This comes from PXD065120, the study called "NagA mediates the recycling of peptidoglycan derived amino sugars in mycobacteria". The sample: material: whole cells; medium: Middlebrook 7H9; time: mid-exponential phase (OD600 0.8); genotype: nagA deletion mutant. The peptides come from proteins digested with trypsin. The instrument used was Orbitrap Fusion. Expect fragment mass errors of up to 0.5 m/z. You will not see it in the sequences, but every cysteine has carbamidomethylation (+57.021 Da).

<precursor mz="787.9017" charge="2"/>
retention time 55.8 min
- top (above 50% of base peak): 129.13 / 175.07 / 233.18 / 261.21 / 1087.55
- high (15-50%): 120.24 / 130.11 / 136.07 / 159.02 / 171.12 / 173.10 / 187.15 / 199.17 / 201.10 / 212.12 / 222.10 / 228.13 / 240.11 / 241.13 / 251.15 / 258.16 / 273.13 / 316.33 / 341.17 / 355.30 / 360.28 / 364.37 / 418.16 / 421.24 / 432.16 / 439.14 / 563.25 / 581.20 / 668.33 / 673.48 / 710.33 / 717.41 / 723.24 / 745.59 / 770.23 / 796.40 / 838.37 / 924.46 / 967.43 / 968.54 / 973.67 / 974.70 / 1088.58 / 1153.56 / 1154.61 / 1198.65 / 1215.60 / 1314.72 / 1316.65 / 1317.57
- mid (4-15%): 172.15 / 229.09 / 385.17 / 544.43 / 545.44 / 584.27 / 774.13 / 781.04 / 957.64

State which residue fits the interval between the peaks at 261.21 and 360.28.
It works out to 99.07, which fits valine (V) (residue mass 99.07).

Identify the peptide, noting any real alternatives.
{"FIVQYQQSYSGVR": "99%"}

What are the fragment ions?
  136.07 imm(Y)
  175.07 y(1)
  233.18 a(2)
  261.21 b(2)
  360.28 b(3)
  418.16 y(4)
  544.43 y(9)^2
  581.20 y(5)
  668.33 y(6)
  796.40 y(7)
  924.46 y(8)
  1087.55 y(9)
  1088.58 y(9)+i
  1215.60 y(10)
  1314.72 y(11)

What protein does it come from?
Transcriptional regulator, TetR family (MSMEI_2493, I7G6U6), residues 106 to 118; number of other genes with the same peptide: 1.

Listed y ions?
y1, y4, y5, y6, y7, y8, y9, y10 and y11.

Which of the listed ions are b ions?
b2 and b3.